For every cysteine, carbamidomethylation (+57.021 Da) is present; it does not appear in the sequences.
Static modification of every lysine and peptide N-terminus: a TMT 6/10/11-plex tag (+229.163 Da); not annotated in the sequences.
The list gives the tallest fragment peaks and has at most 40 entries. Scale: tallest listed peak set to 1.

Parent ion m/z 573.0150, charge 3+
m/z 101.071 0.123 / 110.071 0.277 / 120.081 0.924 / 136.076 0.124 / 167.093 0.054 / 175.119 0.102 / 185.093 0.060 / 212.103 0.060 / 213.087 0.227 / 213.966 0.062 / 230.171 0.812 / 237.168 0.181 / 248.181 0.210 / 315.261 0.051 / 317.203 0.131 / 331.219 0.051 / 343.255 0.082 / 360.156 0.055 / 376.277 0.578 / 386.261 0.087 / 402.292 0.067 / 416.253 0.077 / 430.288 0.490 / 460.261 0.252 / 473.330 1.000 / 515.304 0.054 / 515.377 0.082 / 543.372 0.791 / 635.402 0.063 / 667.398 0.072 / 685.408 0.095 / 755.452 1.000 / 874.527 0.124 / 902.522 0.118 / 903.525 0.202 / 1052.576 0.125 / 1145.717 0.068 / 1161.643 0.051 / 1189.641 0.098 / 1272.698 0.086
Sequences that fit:
  SLLPDFLQTPK - confident
Theoretical neutral mass: 1716.0228 Da
Precursor error: +0.2 ppm
Share of listed intensity explained: 75%
Organism: Homo sapiens
Neutral mass: 1716.023 Da
Fragment assignments:
* 376.277 = y1
* 473.330 = y2
* 237.168 = y2++
* 317.203 = b1
* 430.288 = b2
* 543.372 = b3
* 755.452 = b5
* 902.522 = b6
* 685.408 = y4-NH3
* 402.292 = a2
* 515.377 = a3
* 874.527 = a6
* 185.093 = internal PD-CO
* 213.087 = internal PD
* 360.156 = internal PDF
* 101.071 = Q immonium
* 120.081 = F immonium
* 230.171 = whole tag

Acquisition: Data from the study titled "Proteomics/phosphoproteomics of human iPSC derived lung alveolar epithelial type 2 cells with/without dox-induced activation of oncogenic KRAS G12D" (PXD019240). The sample was obtained from Homo sapiens. Recorded for this sample: strain: iPSC line with NKX2-1 GFP and SFTPC tdTomato reporters; material: iPSC-derived alveolar epithelial type 2 cells; genotype: doxycycline-inducible KRAS G12D in AAVS1; extract: whole proteome; tmt mix: doxycycline vs vehicle. Proteolytic enzyme: trypsin. Instrument | Q Exactive HF-X. Multiply charged fragments may be listed at their singly charged m/z, since the data were charge-deconvoluted.